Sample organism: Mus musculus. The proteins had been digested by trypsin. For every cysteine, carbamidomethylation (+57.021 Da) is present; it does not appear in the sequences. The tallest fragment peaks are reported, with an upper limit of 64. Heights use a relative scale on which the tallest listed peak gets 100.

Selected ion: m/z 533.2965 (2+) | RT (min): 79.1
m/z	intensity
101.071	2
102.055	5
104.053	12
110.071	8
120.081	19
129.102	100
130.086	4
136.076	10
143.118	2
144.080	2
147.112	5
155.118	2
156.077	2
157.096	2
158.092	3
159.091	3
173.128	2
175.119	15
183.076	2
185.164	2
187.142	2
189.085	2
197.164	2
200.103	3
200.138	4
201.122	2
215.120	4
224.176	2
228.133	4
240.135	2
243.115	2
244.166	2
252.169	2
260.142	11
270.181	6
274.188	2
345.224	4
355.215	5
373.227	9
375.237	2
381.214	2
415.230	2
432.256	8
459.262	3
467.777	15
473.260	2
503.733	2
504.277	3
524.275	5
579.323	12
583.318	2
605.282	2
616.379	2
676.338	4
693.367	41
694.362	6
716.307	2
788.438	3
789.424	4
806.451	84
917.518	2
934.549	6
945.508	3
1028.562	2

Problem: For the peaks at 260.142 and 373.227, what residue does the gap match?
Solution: Delta = 113.085; match: leucine or isoleucine (L/I) (residue mass 113.084).

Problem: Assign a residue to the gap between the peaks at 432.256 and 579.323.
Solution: Spacing 147.067 -> phenylalanine (F), residue mass 147.068.

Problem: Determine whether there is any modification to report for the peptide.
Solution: No.

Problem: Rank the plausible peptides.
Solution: MKLNFSGLR
Conf.: 99%

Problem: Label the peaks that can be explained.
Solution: 175.119 [y(1)] | 345.224 [y(3)] | 432.256 [y(4)] | 579.323 [y(5)] | 693.367 [y(6)] | 806.451 [y(7)] | 934.549 [y(8)] | 467.777 [y(8)++] | 260.142 [b(2)] | 373.227 [b(3)] | 158.092 [y(1)-NH3] | 415.230 [y(4)-NH3] | 676.338 [y(6)-NH3] | 788.438 [y(7)-H2O] | 789.424 [y(7)-NH3] | 917.518 [y(8)-NH3] | 459.262 [y(8)-NH3++] | 243.115 [b(2)-NH3] | 355.215 [b(3)-H2O] | 200.138 [LN-CO internal] | 228.133 [LN internal] | 104.053 [imm(M)] | 120.081 [imm(F)]

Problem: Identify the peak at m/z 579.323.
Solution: m/z 579.323 = y(5); the last 5 residues (FSGLR), charge 1+.

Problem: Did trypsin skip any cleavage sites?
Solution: Count: 1. Location: after K2.